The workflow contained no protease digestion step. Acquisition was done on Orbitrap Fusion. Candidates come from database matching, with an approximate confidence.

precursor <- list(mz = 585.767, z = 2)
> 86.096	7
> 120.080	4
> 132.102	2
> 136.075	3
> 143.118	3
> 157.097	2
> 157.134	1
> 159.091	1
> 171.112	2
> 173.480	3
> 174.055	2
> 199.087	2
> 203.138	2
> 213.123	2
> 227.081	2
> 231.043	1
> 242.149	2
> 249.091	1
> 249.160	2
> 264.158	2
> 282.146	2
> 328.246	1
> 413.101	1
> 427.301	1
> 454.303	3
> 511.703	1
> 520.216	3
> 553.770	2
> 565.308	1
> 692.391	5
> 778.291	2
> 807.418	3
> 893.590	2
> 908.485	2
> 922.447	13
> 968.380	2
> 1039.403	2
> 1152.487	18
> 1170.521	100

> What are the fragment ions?
mz,ion
132.102,y1 +L
203.138,y2 +A
692.391,y5 +FRW
807.418,y6 +D
922.447,y7 +D
249.091,b2 +TM(ox)
968.380,b7
520.216,b8++ +A
511.703,b8-NH3++
553.770,p-CH4SO++
1170.521,p
86.096,L/I immonium
120.080,F immonium
159.091,W immonium

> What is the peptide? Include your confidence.
1) TM(ox)DDFRWAL (very high)